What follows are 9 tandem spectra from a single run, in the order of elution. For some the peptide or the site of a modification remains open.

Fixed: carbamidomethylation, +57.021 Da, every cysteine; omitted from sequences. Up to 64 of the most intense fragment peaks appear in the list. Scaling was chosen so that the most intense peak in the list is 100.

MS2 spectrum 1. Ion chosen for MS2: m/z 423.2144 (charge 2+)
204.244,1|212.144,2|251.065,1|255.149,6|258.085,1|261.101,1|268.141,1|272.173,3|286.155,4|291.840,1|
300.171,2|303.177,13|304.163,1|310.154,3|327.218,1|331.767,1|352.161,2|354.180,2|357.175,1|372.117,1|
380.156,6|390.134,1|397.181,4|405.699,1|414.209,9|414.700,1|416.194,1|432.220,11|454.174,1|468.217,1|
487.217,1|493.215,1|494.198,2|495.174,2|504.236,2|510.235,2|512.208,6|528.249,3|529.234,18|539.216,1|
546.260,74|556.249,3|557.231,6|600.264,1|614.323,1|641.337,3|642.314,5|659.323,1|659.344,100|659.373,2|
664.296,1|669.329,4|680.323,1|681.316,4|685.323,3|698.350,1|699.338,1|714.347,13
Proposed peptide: WLGGAGER
Certainty: very weak, 30%
Competing matches: nothing close
Peaks accounted for:
204.244,1 = ?|212.144,2 = ?|251.065,1 = ?|255.149,6 = ?|258.085,1 = ?|261.101,1 = ?|268.141,1 = ?|272.173,3 = a2|286.155,4 = y2-18|291.840,1 = ?|
300.171,2 = b2|303.177,13 = ?|304.163,1 = y2|310.154,3 = ?|327.218,1 = ?|331.767,1 = ?|352.161,2 = ?|354.180,2 = ?|357.175,1 = ?|372.117,1 = ?|
380.156,6 = ?|390.134,1 = ?|397.181,4 = ?|405.699,1 = ?|414.209,9 = b4|414.700,1 = parent-17^2+|416.194,1 = ?|432.220,11 = y4|454.174,1 = ?|468.217,1 = ?|
487.217,1 = ?|493.215,1 = ?|494.198,2 = ?|495.174,2 = ?|504.236,2 = ?|510.235,2 = ?|512.208,6 = ?|528.249,3 = y6-18|529.234,18 = y6-17|539.216,1 = ?|
546.260,74 = y6|556.249,3 = ?|557.231,6 = ?|600.264,1 = ?|614.323,1 = ?|641.337,3 = y7-18|642.314,5 = y7-17|659.323,1 = ?|659.344,100 = y7|659.373,2 = ?|
664.296,1 = ?|669.329,4 = ?|680.323,1 = ?|681.316,4 = ?|685.323,3 = ?|698.350,1 = ?|699.338,1 = ?|714.347,13 = ?

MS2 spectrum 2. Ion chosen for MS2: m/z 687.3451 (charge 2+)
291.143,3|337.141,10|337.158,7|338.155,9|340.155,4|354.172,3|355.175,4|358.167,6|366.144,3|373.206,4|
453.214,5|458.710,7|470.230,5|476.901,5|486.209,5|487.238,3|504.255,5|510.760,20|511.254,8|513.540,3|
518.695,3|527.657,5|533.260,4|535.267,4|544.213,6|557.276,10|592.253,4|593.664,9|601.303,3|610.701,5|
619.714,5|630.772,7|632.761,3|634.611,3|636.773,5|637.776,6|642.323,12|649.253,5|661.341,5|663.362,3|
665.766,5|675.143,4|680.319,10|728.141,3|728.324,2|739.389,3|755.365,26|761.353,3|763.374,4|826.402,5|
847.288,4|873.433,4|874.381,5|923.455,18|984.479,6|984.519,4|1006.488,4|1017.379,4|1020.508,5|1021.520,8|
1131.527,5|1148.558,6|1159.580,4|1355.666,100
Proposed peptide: QPQPPAPGNNPEK
Certainty: very strong, 99%
Competing matches: nothing close
Precursor error: +1.5 ppm
Bond coverage: 6 of 12
Peaks accounted for:
291.143,3 = ?|337.141,10 = ?|337.158,7 = ?|338.155,9 = ?|340.155,4 = ?|354.172,3 = b3|355.175,4 = ?|358.167,6 = ?|366.144,3 = ?|373.206,4 = y3|
453.214,5 = ?|458.710,7 = ?|470.230,5 = y4-17|476.901,5 = ?|486.209,5 = ?|487.238,3 = ?|504.255,5 = ?|510.760,20 = y10^2+|511.254,8 = ?|513.540,3 = ?|
518.695,3 = ?|527.657,5 = ?|533.260,4 = ?|535.267,4 = ?|544.213,6 = ?|557.276,10 = ?|592.253,4 = ?|593.664,9 = ?|601.303,3 = ?|610.701,5 = ?|
619.714,5 = ?|630.772,7 = ?|632.761,3 = ?|634.611,3 = ?|636.773,5 = ?|637.776,6 = ?|642.323,12 = ?|649.253,5 = ?|661.341,5 = ?|663.362,3 = ?|
665.766,5 = ?|675.143,4 = ?|680.319,10 = ?|728.141,3 = ?|728.324,2 = ?|739.389,3 = ?|755.365,26 = y7|761.353,3 = ?|763.374,4 = ?|826.402,5 = y8|
847.288,4 = ?|873.433,4 = ?|874.381,5 = ?|923.455,18 = y9|984.479,6 = ?|984.519,4 = ?|1006.488,4 = ?|1017.379,4 = ?|1020.508,5 = y10|1021.520,8 = ?|
1131.527,5 = y11-17|1148.558,6 = y11|1159.580,4 = ?|1355.666,100 = ?

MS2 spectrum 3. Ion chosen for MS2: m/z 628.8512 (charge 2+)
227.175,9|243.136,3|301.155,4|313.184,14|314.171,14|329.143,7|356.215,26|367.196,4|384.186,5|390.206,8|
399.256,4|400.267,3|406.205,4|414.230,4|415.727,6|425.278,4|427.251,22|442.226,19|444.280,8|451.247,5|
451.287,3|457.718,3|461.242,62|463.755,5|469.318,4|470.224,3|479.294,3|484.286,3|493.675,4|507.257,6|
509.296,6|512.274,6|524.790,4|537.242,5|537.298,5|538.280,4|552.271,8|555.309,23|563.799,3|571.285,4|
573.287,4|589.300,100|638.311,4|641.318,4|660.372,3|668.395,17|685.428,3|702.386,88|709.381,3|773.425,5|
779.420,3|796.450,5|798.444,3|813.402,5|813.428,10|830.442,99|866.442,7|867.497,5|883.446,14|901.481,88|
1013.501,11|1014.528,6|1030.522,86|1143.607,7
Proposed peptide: LLEAQLQAQSR
Certainty: very strong, 99%
Competing matches: nothing close
Precursor error: -0.5 ppm
Bond coverage: 8 of 10
Peaks accounted for:
227.175,9 = b2|243.136,3 = ?|301.155,4 = ?|313.184,14 = AQL internal|314.171,14 = LEA internal|329.143,7 = EAQ internal|356.215,26 = b3|367.196,4 = ?|384.186,5 = ?|390.206,8 = y3|
399.256,4 = a4|400.267,3 = ?|406.205,4 = ?|414.230,4 = ?|415.727,6 = y7^2+|425.278,4 = ?|427.251,22 = b4|442.226,19 = LEAQ internal|444.280,8 = ?|451.247,5 = y8^2+|
451.287,3 = ?|457.718,3 = ?|461.242,62 = y4|463.755,5 = ?|469.318,4 = ?|470.224,3 = ?|479.294,3 = ?|484.286,3 = ?|493.675,4 = ?|507.257,6 = y9-17^2+|
509.296,6 = ?|512.274,6 = ?|524.790,4 = ?|537.242,5 = ?|537.298,5 = b5-18|538.280,4 = b5-17|552.271,8 = ?|555.309,23 = b5|563.799,3 = y10-17^2+|571.285,4 = y5-18|
573.287,4 = ?|589.300,100 = y5|638.311,4 = ?|641.318,4 = ?|660.372,3 = ?|668.395,17 = b6|685.428,3 = ?|702.386,88 = y6|709.381,3 = ?|773.425,5 = ?|
779.420,3 = b7-17|796.450,5 = b7|798.444,3 = ?|813.402,5 = ?|813.428,10 = y7-17|830.442,99 = y7|866.442,7 = ?|867.497,5 = b8|883.446,14 = ?|901.481,88 = y8|
1013.501,11 = y9-17|1014.528,6 = ?|1030.522,86 = y9|1143.607,7 = y10

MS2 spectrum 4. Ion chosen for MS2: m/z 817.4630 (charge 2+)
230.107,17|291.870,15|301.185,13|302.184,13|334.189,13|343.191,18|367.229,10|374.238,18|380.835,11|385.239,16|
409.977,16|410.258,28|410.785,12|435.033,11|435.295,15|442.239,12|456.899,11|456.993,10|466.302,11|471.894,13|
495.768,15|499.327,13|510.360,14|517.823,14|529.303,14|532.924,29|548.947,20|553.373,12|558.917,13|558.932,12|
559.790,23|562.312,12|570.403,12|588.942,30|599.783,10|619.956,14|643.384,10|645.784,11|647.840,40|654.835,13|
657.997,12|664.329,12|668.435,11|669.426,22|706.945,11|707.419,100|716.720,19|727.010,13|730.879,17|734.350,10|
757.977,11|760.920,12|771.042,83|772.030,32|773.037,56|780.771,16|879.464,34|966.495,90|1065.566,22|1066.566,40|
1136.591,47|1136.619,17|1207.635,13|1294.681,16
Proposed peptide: LLLSAAVSGDPHVVQK
Certainty: very strong, 99%
Competing matches: nothing close
Precursor error: -5.2 ppm
Bond coverage: 9 of 15
Peaks accounted for:
230.107,17 = ?|291.870,15 = ?|301.185,13 = ?|302.184,13 = ?|334.189,13 = PHV internal|343.191,18 = ?|367.229,10 = ?|374.238,18 = y3|380.835,11 = ?|385.239,16 = ?|
409.977,16 = ?|410.258,28 = ?|410.785,12 = ?|435.033,11 = ?|435.295,15 = ?|442.239,12 = ?|456.899,11 = ?|456.993,10 = ?|466.302,11 = ?|471.894,13 = ?|
495.768,15 = ?|499.327,13 = ?|510.360,14 = ?|517.823,14 = ?|529.303,14 = ?|532.924,29 = ?|548.947,20 = ?|553.373,12 = ?|558.917,13 = ?|558.932,12 = ?|
559.790,23 = ?|562.312,12 = ?|570.403,12 = ?|588.942,30 = ?|599.783,10 = ?|619.956,14 = ?|643.384,10 = ?|645.784,11 = ?|647.840,40 = y13^2+|654.835,13 = ?|
657.997,12 = ?|664.329,12 = ?|668.435,11 = b7|669.426,22 = ?|706.945,11 = ?|707.419,100 = y6|716.720,19 = ?|727.010,13 = ?|730.879,17 = ?|734.350,10 = ?|
757.977,11 = ?|760.920,12 = y15^2+|771.042,83 = ?|772.030,32 = ?|773.037,56 = ?|780.771,16 = ?|879.464,34 = y8|966.495,90 = y9|1065.566,22 = y10|1066.566,40 = ?|
1136.591,47 = ?|1136.619,17 = y11|1207.635,13 = y12|1294.681,16 = y13

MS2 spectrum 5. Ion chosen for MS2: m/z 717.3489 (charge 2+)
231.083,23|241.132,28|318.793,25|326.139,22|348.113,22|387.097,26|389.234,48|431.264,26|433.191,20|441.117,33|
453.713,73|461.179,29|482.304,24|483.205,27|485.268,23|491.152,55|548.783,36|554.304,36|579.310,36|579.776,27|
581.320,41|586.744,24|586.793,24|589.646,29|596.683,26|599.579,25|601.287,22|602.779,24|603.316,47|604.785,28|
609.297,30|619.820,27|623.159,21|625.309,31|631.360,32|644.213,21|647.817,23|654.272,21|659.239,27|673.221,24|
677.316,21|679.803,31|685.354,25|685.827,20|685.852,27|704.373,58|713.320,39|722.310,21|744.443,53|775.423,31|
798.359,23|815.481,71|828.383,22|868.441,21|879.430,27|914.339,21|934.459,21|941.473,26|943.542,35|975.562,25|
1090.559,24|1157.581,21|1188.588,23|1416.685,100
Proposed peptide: NDNM[Oxidation]QALEILEK
Certainty: strong, 90%
Competing matches: nothing close
Precursor error: -2.5 ppm
Bond coverage: 5 of 11
Peaks accounted for:
231.083,23 = ?|241.132,28 = ?|318.793,25 = ?|326.139,22 = ?|348.113,22 = ?|387.097,26 = ?|389.234,48 = y3|431.264,26 = ?|433.191,20 = ?|441.117,33 = ?|
453.713,73 = ?|461.179,29 = ?|482.304,24 = ?|483.205,27 = ?|485.268,23 = ?|491.152,55 = b4|548.783,36 = ?|554.304,36 = ?|579.310,36 = ?|579.776,27 = ?|
581.320,41 = ?|586.744,24 = ?|586.793,24 = ?|589.646,29 = ?|596.683,26 = ?|599.579,25 = ?|601.287,22 = ?|602.779,24 = ?|603.316,47 = ?|604.785,28 = ?|
609.297,30 = ?|619.820,27 = ?|623.159,21 = ?|625.309,31 = ?|631.360,32 = y5|644.213,21 = ?|647.817,23 = ?|654.272,21 = ?|659.239,27 = ?|673.221,24 = b6-17|
677.316,21 = ?|679.803,31 = ?|685.354,25 = ?|685.827,20 = ?|685.852,27 = ?|704.373,58 = ?|713.320,39 = ?|722.310,21 = ?|744.443,53 = y6|775.423,31 = ?|
798.359,23 = ?|815.481,71 = y7|828.383,22 = ?|868.441,21 = ?|879.430,27 = ?|914.339,21 = ?|934.459,21 = ?|941.473,26 = ?|943.542,35 = y8|975.562,25 = ?|
1090.559,24 = ?|1157.581,21 = ?|1188.588,23 = ?|1416.685,100 = ?

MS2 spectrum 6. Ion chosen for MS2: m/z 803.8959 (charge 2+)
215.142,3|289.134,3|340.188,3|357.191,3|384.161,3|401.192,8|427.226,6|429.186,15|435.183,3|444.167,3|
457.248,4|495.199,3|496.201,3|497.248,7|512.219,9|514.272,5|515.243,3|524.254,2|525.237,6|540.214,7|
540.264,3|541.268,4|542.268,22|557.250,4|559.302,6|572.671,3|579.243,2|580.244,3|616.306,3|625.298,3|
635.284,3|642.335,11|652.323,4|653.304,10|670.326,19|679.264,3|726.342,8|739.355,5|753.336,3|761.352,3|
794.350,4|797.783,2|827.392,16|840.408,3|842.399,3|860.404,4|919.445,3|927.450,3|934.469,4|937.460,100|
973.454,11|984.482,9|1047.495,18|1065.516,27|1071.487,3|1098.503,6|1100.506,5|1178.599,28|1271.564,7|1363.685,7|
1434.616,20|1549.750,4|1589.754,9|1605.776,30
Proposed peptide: GQGWLQPTGYDTGVK
Certainty: strong, 90%
Competing matches: nothing close
Precursor error: -0.9 ppm
Bond coverage: 6 of 14
Peaks accounted for:
215.142,3 = ?|289.134,3 = ?|340.188,3 = ?|357.191,3 = GWL internal|384.161,3 = ?|401.192,8 = a4|427.226,6 = ?|429.186,15 = b4|435.183,3 = ?|444.167,3 = ?|
457.248,4 = ?|495.199,3 = ?|496.201,3 = ?|497.248,7 = ?|512.219,9 = ?|514.272,5 = a5|515.243,3 = ?|524.254,2 = b5-18|525.237,6 = b5-17|540.214,7 = ?|
540.264,3 = ?|541.268,4 = ?|542.268,22 = b5|557.250,4 = ?|559.302,6 = ?|572.671,3 = ?|579.243,2 = ?|580.244,3 = ?|616.306,3 = ?|625.298,3 = ?|
635.284,3 = ?|642.335,11 = a6|652.323,4 = b6-18|653.304,10 = b6-17|670.326,19 = b6|679.264,3 = ?|726.342,8 = ?|739.355,5 = y7|753.336,3 = ?|761.352,3 = ?|
794.350,4 = ?|797.783,2 = ?|827.392,16 = ?|840.408,3 = y8|842.399,3 = ?|860.404,4 = ?|919.445,3 = y9-18|927.450,3 = ?|934.469,4 = ?|937.460,100 = y9|
973.454,11 = ?|984.482,9 = ?|1047.495,18 = y10-18|1065.516,27 = y10|1071.487,3 = b10-17|1098.503,6 = ?|1100.506,5 = ?|1178.599,28 = y11|1271.564,7 = ?|1363.685,7 = ?|
1434.616,20 = ?|1549.750,4 = y14|1589.754,9 = ?|1605.776,30 = ?
Probably co-isolated: VAYGDDGVTWTEYK/2 at m/z 802.36, with 540.264: y4, 726.342: y5, 827.392: y6, 1098.503: y9

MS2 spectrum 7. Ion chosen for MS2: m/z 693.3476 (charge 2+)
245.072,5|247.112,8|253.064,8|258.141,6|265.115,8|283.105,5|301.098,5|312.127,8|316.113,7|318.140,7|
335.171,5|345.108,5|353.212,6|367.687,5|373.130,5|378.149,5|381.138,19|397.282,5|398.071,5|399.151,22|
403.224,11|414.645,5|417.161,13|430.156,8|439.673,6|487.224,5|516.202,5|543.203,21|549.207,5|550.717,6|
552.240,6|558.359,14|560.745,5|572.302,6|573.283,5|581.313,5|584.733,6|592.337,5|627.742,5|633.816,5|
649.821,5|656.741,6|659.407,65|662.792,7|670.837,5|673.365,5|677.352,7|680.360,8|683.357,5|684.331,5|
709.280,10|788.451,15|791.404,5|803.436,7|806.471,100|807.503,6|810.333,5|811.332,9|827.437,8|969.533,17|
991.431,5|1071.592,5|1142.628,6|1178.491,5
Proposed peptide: EDATYFTGILQK
Certainty: strong, 90%
Competing matches: nothing close
Precursor error: -4.9 ppm
Bond coverage: 5 of 11
Peaks accounted for:
245.072,5 = ?|247.112,8 = ?|253.064,8 = ?|258.141,6 = y2-17|265.115,8 = TY internal|283.105,5 = ?|301.098,5 = ?|312.127,8 = ?|316.113,7 = b3|318.140,7 = ?|
335.171,5 = ?|345.108,5 = ?|353.212,6 = ?|367.687,5 = ?|373.130,5 = ?|378.149,5 = ?|381.138,19 = ?|397.282,5 = ?|398.071,5 = ?|399.151,22 = b4-18|
403.224,11 = ?|414.645,5 = ?|417.161,13 = b4|430.156,8 = ?|439.673,6 = ?|487.224,5 = ?|516.202,5 = ?|543.203,21 = ?|549.207,5 = ?|550.717,6 = ?|
552.240,6 = ?|558.359,14 = y5|560.745,5 = ?|572.302,6 = ?|573.283,5 = ?|581.313,5 = ?|584.733,6 = ?|592.337,5 = ?|627.742,5 = ?|633.816,5 = ?|
649.821,5 = ?|656.741,6 = ?|659.407,65 = y6|662.792,7 = ?|670.837,5 = ?|673.365,5 = ?|677.352,7 = ?|680.360,8 = ?|683.357,5 = ?|684.331,5 = ?|
709.280,10 = b6-18|788.451,15 = ?|791.404,5 = ?|803.436,7 = ?|806.471,100 = y7|807.503,6 = ?|810.333,5 = b7-18|811.332,9 = ?|827.437,8 = ?|969.533,17 = y8|
991.431,5 = ?|1071.592,5 = ?|1142.628,6 = ?|1178.491,5 = ?

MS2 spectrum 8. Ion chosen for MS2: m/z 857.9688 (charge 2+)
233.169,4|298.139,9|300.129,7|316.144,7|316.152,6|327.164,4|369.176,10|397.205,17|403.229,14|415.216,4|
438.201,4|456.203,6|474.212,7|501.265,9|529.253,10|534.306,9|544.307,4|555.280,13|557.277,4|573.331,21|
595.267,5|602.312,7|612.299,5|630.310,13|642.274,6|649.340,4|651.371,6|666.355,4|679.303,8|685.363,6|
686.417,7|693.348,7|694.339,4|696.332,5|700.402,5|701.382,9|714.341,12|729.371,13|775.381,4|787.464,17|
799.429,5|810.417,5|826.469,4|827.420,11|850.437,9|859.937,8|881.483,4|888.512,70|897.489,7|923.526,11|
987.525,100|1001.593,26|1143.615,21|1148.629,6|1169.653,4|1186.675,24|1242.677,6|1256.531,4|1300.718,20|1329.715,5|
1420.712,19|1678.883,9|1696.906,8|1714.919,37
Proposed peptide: IDSVNGQITTIAVLDR
Certainty: very strong, 99%
Competing matches: nothing close
Precursor error: -1.8 ppm
Bond coverage: 9 of 15
Peaks accounted for:
233.169,4 = ?|298.139,9 = b3-18|300.129,7 = NGQ internal|316.144,7 = ?|316.152,6 = b3|327.164,4 = ?|369.176,10 = ?|397.205,17 = b4-18|403.229,14 = y3|415.216,4 = b4|
438.201,4 = ?|456.203,6 = ?|474.212,7 = ?|501.265,9 = a5|529.253,10 = b5|534.306,9 = ?|544.307,4 = ?|555.280,13 = ?|557.277,4 = ?|573.331,21 = y5|
595.267,5 = ?|602.312,7 = ?|612.299,5 = ?|630.310,13 = ?|642.274,6 = ?|649.340,4 = ?|651.371,6 = ?|666.355,4 = ?|679.303,8 = ?|685.363,6 = ?|
686.417,7 = y6|693.348,7 = ?|694.339,4 = ?|696.332,5 = b7-18|700.402,5 = y13^2+|701.382,9 = ?|714.341,12 = b7|729.371,13 = ?|775.381,4 = ?|787.464,17 = y7|
799.429,5 = a8|810.417,5 = ?|826.469,4 = ?|827.420,11 = b8|850.437,9 = ?|859.937,8 = ?|881.483,4 = ?|888.512,70 = y8|897.489,7 = ?|923.526,11 = ?|
987.525,100 = ?|1001.593,26 = y9|1143.615,21 = ?|1148.629,6 = ?|1169.653,4 = y11-17|1186.675,24 = y11|1242.677,6 = ?|1256.531,4 = ?|1300.718,20 = y12|1329.715,5 = ?|
1420.712,19 = ?|1678.883,9 = ?|1696.906,8 = ?|1714.919,37 = parent

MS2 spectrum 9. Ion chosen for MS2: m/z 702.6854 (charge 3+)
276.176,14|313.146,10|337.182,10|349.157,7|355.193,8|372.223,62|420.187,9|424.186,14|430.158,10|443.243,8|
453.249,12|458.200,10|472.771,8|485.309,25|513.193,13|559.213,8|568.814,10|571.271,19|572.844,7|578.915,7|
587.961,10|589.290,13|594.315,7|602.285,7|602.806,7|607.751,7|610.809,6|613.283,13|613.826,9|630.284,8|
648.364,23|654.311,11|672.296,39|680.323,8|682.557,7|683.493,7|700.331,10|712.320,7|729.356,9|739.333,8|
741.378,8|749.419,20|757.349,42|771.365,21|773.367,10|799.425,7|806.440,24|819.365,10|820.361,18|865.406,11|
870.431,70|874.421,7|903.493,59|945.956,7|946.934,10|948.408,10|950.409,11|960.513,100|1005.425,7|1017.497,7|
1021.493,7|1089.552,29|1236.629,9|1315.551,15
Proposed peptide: VVAGDEWLFEGPGTYIPQK
Certainty: very strong, 99%
Competing matches: nothing close
Precursor error: -6.0 ppm
Bond coverage: 11 of 18
Peaks accounted for:
276.176,14 = ?|313.146,10 = ?|337.182,10 = ?|349.157,7 = ?|355.193,8 = y3-17|372.223,62 = y3|420.187,9 = ?|424.186,14 = ?|430.158,10 = ?|443.243,8 = y8-18^2+|
453.249,12 = ?|458.200,10 = ?|472.771,8 = ?|485.309,25 = y4|513.193,13 = ?|559.213,8 = ?|568.814,10 = ?|571.271,19 = b6|572.844,7 = ?|578.915,7 = ?|
587.961,10 = ?|589.290,13 = ?|594.315,7 = ?|602.285,7 = ?|602.806,7 = ?|607.751,7 = ?|610.809,6 = ?|613.283,13 = ?|613.826,9 = ?|630.284,8 = ?|
648.364,23 = y5|654.311,11 = ?|672.296,39 = ?|680.323,8 = ?|682.557,7 = ?|683.493,7 = ?|700.331,10 = ?|712.320,7 = ?|729.356,9 = a7|739.333,8 = b7-18|
741.378,8 = ?|749.419,20 = y6|757.349,42 = b7|771.365,21 = ?|773.367,10 = ?|799.425,7 = ?|806.440,24 = y7|819.365,10 = ?|820.361,18 = ?|865.406,11 = ?|
870.431,70 = b8|874.421,7 = ?|903.493,59 = y8|945.956,7 = y17-17^2+|946.934,10 = ?|948.408,10 = ?|950.409,11 = ?|960.513,100 = y9|1005.425,7 = ?|1017.497,7 = b9|
1021.493,7 = ?|1089.552,29 = y10|1236.629,9 = y11|1315.551,15 = ?

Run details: Biological source: Bos taurus. Conditions of this sample: material: pool of 4 embryos; time: 8-12 cell stage. Protease: trypsin. What were the spectra measured on? timsTOF.